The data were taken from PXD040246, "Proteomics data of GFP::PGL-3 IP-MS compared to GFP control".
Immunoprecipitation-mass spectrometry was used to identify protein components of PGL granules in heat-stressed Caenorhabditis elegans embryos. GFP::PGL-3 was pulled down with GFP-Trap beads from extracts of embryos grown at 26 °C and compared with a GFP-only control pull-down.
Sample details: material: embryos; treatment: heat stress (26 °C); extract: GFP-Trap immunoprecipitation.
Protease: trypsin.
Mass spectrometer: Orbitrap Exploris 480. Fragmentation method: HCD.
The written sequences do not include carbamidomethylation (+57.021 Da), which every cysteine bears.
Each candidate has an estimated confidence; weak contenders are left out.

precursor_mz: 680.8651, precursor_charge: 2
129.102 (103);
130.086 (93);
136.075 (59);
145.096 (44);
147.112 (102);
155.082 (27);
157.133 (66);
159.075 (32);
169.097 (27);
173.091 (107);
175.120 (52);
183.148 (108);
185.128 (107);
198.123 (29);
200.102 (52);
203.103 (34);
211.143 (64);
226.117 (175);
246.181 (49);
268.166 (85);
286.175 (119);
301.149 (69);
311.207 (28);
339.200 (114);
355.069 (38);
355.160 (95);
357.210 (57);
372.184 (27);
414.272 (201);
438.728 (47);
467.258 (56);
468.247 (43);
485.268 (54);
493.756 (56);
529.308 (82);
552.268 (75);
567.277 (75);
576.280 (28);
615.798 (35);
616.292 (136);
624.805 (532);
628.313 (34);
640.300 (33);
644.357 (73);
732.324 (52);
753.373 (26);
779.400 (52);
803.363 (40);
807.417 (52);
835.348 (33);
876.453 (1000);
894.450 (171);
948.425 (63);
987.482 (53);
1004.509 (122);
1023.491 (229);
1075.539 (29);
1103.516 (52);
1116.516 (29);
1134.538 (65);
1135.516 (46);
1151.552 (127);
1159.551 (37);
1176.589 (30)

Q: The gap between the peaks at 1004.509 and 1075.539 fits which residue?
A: Peak-to-peak difference 71.030; matches alanine (A), residue mass 71.037.

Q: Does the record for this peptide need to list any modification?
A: No, there is none to report.

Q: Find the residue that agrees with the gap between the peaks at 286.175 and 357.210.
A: The difference is 71.035, which corresponds to alanine (A), residue mass 71.037.

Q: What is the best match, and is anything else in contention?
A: LATAQPYSPASVR
Reliability: very strong, 99%
Other possibilities: none found

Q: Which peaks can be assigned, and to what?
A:
- 175.120: y1
- 529.308: y5
- 779.400: y7
- 876.453: y8
- 438.728: y8^2+
- 1004.509: y9
- 1075.539: y10
- 1176.589: y11
- 185.128: b2
- 286.175: b3
- 357.210: b4
- 485.268: b5
- 987.482: y9-NH3
- 493.756: y9-H2O^2+
- 1159.551: y11-NH3
- 615.798: y12-NH3^2+
- 268.166: b3-H2O
- 339.200: b4-H2O
- 467.258: b5-H2O
- 468.247: b5-NH3
- 157.133: a2
- 301.149: internal TAQ
- 372.184: internal ATAQ
- 136.075: Imm-Y

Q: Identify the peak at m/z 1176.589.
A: m/z: 1176.589 | Ion: y11 | Description: the last 11 residues (TAQPYSPASVR), charge 1+

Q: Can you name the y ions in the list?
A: y1, y5, y7, y8, y9, y10 and y11.